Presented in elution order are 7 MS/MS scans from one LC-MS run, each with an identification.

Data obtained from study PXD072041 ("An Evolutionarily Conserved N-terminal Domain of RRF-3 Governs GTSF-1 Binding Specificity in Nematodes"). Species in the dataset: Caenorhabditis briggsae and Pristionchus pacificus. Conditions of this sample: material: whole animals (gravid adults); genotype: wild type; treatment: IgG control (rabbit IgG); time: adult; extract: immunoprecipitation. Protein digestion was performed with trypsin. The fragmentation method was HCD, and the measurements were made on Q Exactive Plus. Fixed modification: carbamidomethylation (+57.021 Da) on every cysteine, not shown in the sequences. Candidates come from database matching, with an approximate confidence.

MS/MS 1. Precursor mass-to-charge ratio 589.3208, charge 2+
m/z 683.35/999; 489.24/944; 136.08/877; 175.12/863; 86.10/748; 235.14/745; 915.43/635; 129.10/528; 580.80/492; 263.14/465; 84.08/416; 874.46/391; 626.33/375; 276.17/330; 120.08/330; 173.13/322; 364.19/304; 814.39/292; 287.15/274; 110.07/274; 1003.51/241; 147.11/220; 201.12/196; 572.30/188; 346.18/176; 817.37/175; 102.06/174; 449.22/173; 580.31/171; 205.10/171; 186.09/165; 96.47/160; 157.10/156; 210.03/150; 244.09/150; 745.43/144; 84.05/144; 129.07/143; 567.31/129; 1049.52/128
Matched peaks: 84.05 -> E-H2O immonium, 86.10 -> L/I immonium, 102.06 -> E immonium, 120.08 -> F immonium, 175.12 -> y1, 287.15 -> b2-NH3, 580.31 -> prec-H2O²⁺, 580.80 -> prec-NH3²⁺, 745.43 -> y6, 874.46 -> b7, 1003.51 -> b8
Leading candidate: FREILTNER
Certainty: 90%
Theoretical neutral mass: 1176.6251 Da
Precursor error: +1.6 ppm
Backbone bonds with an ion: 3 of 8

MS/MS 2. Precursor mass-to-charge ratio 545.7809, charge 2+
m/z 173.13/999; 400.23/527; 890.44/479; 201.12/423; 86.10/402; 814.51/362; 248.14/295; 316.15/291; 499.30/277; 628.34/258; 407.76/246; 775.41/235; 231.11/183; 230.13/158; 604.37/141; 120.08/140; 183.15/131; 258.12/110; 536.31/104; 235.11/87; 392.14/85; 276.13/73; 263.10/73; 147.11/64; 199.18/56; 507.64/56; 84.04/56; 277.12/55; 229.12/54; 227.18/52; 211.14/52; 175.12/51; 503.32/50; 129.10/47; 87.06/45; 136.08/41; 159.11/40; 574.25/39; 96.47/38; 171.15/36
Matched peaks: 84.04 -> E-H2O immonium, 86.10 -> L/I immonium, 120.08 -> F immonium, 173.13 -> a2, 175.12 -> y1, 201.12 -> b2, 229.12 -> internal-LD, 235.11 -> internal-DF-CO, 263.10 -> internal-DF, 277.12 -> internal-FE, 316.15 -> b3, 392.14 -> internal-DFE, 400.23 -> y4, 499.30 -> y5, 574.25 -> b5-H2O, 628.34 -> y6, 775.41 -> y7, 890.44 -> y8
Leading candidate: SLDFEVPAGR
Certainty: 99%
Theoretical neutral mass: 1089.5455 Da
Precursor error: +1.6 ppm
Backbone bonds with an ion: 6 of 9

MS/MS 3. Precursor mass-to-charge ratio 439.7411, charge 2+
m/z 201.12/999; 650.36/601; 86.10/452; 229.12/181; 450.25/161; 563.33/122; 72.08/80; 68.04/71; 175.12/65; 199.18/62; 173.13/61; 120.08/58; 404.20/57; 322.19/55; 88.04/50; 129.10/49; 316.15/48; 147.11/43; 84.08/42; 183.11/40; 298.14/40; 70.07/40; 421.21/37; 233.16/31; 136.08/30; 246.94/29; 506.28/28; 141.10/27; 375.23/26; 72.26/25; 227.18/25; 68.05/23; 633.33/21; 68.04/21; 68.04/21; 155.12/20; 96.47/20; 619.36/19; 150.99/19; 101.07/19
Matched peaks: 86.10 -> L/I immonium, 88.04 -> a1, 101.07 -> Q immonium, 120.08 -> F immonium, 175.12 -> y1, 201.12 -> a2, 229.12 -> b2, 298.14 -> b3-H2O, 316.15 -> b3, 322.19 -> y2, 450.25 -> y3, 563.33 -> y4, 633.33 -> y5-NH3, 650.36 -> y5
Leading candidate: DLSIQFR
Certainty: 95%
Theoretical neutral mass: 877.4658 Da
Precursor error: +2.1 ppm
Backbone bonds with an ion: 5 of 6

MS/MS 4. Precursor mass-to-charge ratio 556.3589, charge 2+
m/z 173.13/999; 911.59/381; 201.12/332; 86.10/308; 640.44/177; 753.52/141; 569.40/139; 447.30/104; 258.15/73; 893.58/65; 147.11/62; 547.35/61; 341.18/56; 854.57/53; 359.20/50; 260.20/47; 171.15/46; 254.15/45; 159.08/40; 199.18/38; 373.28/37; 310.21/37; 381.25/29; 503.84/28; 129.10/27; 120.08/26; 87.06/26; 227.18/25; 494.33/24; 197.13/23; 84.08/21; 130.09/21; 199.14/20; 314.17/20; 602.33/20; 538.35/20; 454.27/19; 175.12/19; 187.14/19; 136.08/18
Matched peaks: 84.08 -> K-NH3 immonium, 86.10 -> L/I immonium, 129.10 -> y1-H2O, 130.09 -> y1-NH3, 147.11 -> y1, 159.08 -> internal-GT, 173.13 -> a2, 197.13 -> internal-PV, 199.18 -> internal-II-CO, 201.12 -> b2, 227.18 -> internal-II, 258.15 -> b3, 260.20 -> y2, 310.21 -> internal-PVI, 341.18 -> b4-H2O, 359.20 -> b4, 373.28 -> y3, 381.25 -> internal-LAPV, 447.30 -> y9-H2O²⁺, 454.27 -> b5-H2O, 503.84 -> y10-H2O²⁺, 547.35 -> prec-H2O²⁺, 569.40 -> y5, 640.44 -> y6, 753.52 -> y7, 854.57 -> y8, 893.58 -> y9-H2O, 911.59 -> y9
Leading candidate: SLGTLAPVIIK
Certainty: 99%
Theoretical neutral mass: 1110.7012 Da
Precursor error: +1.8 ppm
Backbone bonds with an ion: 8 of 10

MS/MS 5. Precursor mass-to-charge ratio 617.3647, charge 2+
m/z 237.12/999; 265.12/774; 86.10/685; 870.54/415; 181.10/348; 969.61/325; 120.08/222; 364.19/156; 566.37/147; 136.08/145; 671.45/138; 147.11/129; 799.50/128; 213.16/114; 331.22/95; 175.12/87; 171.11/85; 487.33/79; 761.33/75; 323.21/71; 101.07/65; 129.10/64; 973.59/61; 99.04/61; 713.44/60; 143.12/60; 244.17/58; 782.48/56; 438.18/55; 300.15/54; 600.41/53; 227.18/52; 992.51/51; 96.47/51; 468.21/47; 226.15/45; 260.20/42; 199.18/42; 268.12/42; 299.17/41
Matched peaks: 86.10 -> L/I immonium, 101.07 -> Q immonium, 129.10 -> y1-H2O, 136.08 -> Y immonium, 143.12 -> internal-VA-CO, 147.11 -> y1, 171.11 -> internal-VA, 199.18 -> internal-LL-CO, 227.18 -> internal-LL, 237.12 -> a2, 260.20 -> y2, 265.12 -> b2, 299.17 -> internal-VAQ, 364.19 -> b3, 487.33 -> y4, 600.41 -> y5, 671.45 -> y6, 782.48 -> y7-NH3, 799.50 -> y7, 870.54 -> y8, 969.61 -> y9
Leading candidate: TYVAQAINLLK
Certainty: 99%
Theoretical neutral mass: 1232.7129 Da
Precursor error: +1.6 ppm
Backbone bonds with an ion: 8 of 10

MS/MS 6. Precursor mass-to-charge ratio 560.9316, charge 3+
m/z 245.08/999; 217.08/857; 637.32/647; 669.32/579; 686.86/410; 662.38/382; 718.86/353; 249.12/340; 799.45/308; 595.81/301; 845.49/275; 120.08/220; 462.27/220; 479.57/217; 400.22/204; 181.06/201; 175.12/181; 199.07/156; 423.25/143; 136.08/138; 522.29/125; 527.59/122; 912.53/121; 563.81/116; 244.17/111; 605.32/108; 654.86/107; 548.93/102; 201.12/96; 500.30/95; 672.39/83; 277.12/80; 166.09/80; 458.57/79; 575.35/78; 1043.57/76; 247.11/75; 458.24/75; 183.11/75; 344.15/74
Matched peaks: 175.12 -> y1, 183.11 -> internal-SL-H2O, 201.12 -> internal-SL, 217.08 -> a2, 245.08 -> b2, 247.11 -> internal-VM(+15.99), 344.15 -> b3, 400.22 -> y7²⁺, 462.27 -> y4, 479.57 -> y12³⁺, 522.29 -> y9²⁺, 563.81 -> y10-CH4SO²⁺, 575.35 -> y5, 595.81 -> y10²⁺, 637.32 -> y11-CH4SO²⁺, 662.38 -> y6, 669.32 -> y11²⁺, 686.86 -> y12-CH4SO²⁺, 718.86 -> y12²⁺, 799.45 -> y7, 912.53 -> y8, 1043.57 -> y9
Leading candidate: DEVM(+15.99)M(+15.99)MLHSLSSIR
Certainty: 98%
Theoretical neutral mass: 1679.7681 Da
Precursor error: +2.9 ppm
Backbone bonds with an ion: 10 of 13

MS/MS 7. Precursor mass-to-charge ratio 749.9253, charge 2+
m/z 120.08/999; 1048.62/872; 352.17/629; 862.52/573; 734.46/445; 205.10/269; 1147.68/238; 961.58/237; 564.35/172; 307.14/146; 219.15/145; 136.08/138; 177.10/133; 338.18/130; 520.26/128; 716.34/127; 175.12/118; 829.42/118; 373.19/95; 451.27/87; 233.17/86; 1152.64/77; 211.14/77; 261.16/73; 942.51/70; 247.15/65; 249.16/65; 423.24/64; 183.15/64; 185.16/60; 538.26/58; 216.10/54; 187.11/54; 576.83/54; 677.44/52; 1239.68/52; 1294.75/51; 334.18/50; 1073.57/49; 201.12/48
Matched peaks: 120.08 -> F immonium, 136.08 -> Y immonium, 175.12 -> y1, 177.10 -> a2, 187.11 -> internal-VS, 205.10 -> b2, 219.15 -> internal-FV-CO, 247.15 -> internal-FV, 334.18 -> internal-FVS, 338.18 -> y2, 352.17 -> b3, 451.27 -> y3, 520.26 -> b5-H2O, 538.26 -> b5, 564.35 -> y4, 677.44 -> y5, 734.46 -> y6, 862.52 -> y7, 961.58 -> y8, 1048.62 -> y9, 1147.68 -> y10, 1294.75 -> y11
Leading candidate: GFFVSVQGIIIYR
Certainty: 99%
Theoretical neutral mass: 1497.8344 Da
Precursor error: +1.1 ppm
Backbone bonds with an ion: 11 of 12